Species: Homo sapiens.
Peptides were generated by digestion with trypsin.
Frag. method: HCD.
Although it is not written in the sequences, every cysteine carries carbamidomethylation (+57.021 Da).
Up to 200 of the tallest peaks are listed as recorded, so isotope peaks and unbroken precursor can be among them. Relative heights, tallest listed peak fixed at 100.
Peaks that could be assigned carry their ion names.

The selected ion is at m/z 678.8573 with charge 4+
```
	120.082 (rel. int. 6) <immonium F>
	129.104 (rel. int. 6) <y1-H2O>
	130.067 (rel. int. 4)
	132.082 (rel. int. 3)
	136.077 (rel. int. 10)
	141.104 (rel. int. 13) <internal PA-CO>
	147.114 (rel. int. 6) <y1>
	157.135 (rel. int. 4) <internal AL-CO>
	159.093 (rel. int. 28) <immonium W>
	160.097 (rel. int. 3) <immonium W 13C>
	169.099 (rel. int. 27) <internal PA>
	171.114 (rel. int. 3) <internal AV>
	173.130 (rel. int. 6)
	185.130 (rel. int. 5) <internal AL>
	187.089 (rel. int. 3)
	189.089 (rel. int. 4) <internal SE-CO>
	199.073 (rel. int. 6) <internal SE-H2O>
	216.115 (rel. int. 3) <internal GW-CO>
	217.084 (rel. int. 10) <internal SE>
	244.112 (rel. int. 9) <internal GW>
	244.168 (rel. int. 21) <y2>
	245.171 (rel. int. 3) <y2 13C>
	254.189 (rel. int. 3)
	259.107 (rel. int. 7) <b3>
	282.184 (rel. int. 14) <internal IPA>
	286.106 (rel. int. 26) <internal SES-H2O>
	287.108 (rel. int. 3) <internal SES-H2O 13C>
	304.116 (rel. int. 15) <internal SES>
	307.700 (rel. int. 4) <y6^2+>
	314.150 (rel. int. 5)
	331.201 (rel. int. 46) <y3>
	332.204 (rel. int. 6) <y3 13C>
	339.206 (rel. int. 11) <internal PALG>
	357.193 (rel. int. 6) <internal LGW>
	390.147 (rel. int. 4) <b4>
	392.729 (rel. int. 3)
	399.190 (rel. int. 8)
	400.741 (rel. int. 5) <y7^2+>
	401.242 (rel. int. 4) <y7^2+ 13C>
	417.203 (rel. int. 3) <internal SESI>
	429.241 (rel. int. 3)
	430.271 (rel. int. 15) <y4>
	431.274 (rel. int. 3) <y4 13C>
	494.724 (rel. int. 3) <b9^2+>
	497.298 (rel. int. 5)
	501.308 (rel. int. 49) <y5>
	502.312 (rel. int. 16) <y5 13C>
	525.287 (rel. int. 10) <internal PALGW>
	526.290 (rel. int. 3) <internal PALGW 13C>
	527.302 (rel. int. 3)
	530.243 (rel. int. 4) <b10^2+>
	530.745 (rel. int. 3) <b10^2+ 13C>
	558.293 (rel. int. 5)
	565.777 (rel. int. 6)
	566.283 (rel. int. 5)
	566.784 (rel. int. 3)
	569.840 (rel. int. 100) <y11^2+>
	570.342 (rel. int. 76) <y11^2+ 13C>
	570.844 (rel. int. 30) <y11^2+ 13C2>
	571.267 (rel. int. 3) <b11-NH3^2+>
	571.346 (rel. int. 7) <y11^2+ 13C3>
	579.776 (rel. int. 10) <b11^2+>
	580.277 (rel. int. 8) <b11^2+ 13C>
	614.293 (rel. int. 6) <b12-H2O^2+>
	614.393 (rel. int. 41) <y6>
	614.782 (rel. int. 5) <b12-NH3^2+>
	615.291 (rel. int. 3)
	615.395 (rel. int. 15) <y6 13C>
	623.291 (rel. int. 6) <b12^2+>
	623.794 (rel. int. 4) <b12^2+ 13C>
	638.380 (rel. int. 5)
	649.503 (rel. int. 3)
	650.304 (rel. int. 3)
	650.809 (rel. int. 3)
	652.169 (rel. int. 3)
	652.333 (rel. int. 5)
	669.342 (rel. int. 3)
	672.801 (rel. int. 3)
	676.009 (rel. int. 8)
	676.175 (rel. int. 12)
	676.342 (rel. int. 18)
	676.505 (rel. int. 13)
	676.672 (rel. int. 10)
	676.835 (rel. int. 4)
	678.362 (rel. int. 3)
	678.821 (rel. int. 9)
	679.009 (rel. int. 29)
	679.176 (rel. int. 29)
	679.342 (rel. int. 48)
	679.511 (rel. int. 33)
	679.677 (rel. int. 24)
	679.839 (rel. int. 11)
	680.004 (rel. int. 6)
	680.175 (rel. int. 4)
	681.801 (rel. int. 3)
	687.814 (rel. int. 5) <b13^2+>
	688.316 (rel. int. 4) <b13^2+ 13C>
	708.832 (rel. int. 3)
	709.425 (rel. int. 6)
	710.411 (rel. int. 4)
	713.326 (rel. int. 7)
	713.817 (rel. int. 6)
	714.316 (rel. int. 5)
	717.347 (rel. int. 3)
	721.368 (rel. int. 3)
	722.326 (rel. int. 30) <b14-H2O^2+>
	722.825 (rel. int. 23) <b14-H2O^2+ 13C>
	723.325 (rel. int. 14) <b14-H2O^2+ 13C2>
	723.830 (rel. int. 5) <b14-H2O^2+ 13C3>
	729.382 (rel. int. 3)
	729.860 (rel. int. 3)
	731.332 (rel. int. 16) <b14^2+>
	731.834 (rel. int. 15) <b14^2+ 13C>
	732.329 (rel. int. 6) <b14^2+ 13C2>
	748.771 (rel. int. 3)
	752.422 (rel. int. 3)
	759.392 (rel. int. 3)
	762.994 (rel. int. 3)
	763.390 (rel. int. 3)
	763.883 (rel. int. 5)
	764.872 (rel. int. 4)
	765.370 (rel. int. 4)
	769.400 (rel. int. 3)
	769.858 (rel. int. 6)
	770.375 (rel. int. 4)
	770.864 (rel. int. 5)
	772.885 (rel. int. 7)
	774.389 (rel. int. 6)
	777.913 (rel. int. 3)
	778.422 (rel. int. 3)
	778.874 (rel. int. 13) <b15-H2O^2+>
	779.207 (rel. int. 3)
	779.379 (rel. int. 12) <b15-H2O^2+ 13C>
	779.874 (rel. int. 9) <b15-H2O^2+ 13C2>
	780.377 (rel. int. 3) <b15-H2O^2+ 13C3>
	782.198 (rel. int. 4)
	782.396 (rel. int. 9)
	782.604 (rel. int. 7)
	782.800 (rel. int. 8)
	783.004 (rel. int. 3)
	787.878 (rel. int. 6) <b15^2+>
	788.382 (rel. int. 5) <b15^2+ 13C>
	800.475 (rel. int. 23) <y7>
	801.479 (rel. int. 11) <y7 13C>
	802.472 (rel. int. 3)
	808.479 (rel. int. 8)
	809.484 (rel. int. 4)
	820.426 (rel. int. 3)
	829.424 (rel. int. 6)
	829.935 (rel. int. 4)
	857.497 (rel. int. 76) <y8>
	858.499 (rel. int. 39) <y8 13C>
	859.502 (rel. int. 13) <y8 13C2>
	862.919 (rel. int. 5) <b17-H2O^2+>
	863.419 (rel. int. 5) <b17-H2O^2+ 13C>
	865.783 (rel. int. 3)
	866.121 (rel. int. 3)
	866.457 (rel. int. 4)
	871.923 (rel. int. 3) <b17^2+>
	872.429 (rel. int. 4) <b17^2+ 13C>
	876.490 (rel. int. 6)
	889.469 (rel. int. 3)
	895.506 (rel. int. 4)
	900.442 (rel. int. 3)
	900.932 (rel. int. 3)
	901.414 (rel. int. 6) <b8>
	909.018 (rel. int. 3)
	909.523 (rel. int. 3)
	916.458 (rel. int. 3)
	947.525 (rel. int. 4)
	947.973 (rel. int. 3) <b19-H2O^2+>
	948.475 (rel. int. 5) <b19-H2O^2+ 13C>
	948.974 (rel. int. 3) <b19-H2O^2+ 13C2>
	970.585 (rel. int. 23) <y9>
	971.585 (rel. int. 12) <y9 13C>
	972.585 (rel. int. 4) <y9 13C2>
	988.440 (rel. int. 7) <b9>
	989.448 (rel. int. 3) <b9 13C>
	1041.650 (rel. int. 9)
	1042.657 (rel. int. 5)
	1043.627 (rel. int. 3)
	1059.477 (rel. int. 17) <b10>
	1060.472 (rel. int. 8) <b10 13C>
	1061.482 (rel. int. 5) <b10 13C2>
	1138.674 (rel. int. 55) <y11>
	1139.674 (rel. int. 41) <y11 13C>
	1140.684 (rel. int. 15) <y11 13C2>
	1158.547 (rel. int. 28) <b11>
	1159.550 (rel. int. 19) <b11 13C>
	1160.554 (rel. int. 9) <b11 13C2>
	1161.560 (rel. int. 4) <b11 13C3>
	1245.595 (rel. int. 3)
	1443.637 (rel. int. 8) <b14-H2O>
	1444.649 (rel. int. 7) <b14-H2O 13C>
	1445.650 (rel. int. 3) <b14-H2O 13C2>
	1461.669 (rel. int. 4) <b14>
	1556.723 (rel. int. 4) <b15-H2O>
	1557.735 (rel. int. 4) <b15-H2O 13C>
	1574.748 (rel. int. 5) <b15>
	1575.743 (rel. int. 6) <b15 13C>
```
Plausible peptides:
- GSNMFNHLSAVSESIPALGWIAVSPK (confidence 99%)
PTMs: none | Elemental formula: C122H190N32O36S | Calculated mass: 2711.3741 Da | Mass error: +9.6 ppm | Matched intensity: 69% | Neutral mass: 2711.400 Da